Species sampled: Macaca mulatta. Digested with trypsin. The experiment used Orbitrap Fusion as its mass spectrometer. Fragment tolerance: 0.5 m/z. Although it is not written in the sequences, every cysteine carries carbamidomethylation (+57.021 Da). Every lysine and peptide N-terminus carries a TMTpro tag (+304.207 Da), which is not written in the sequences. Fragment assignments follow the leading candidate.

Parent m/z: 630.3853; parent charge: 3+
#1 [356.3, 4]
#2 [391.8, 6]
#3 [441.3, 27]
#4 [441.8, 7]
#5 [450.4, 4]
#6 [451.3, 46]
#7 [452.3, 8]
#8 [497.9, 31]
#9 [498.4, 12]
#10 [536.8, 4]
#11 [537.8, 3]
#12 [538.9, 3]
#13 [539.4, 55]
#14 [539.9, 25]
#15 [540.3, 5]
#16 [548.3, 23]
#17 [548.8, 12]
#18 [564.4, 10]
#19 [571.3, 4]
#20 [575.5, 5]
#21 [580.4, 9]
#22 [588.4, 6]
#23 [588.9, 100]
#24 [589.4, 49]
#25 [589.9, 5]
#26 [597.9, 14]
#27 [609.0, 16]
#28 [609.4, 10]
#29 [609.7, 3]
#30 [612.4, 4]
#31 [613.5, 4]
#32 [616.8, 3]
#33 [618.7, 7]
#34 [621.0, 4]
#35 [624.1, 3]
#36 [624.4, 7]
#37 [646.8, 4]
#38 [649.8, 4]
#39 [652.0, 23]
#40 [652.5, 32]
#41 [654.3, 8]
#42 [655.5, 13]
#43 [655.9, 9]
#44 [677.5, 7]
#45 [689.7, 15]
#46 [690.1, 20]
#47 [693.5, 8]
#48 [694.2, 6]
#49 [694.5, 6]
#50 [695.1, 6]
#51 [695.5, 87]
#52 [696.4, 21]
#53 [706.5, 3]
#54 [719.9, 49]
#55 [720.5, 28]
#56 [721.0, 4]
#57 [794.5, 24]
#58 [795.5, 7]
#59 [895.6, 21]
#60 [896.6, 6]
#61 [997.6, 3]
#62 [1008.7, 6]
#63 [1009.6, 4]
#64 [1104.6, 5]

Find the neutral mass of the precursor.
With 1.00728 as the proton mass, (m/z − 1.00728) × 3 = 1888.134 Da.

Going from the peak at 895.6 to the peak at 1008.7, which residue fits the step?
The match is leucine or isoleucine (L/I): gap 113.1, residue mass 113.1.

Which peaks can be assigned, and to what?
451.3 (y1 +K) | 580.4 (y2 +E) | 695.5 (y3 +D) | 794.5 (y4 +V) | 895.6 (y5 +T) | 1008.7 (y6 +L) | 612.4 (b3 +AVH) | 441.3 (b6++ +VAV) | 497.9 (b7++ +L) | 548.3 (b8++ +T) | 597.9 (b9++ +V) | 655.5 (b10++ +D) | 719.9 (b11++ +E) | 677.5 (y3-H2O) | 693.5 (b4-H2O) | 539.4 (b8-H2O++) | 588.9 (b9-H2O++) | 452.3 (y1 13C) | 696.4 (y3 13C) | 795.5 (y4 13C) | 896.6 (y5 13C) | 1009.6 (y6 13C)

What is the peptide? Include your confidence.
AVHVAVLTVDEK
Probability: 99%

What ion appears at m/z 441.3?
The annotation at m/z 441.3 is b6++, which stands for the first 6 residues (AVHVAV), charge 2+.

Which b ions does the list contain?
b3, b6, b7, b8, b9, b10 and b11.

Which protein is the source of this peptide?
Alpha-1-antitrypsin (LOC701220, A0A5F8ANV5), residues 357 to 368.

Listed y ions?
y1, y2, y3, y4, y5 and y6.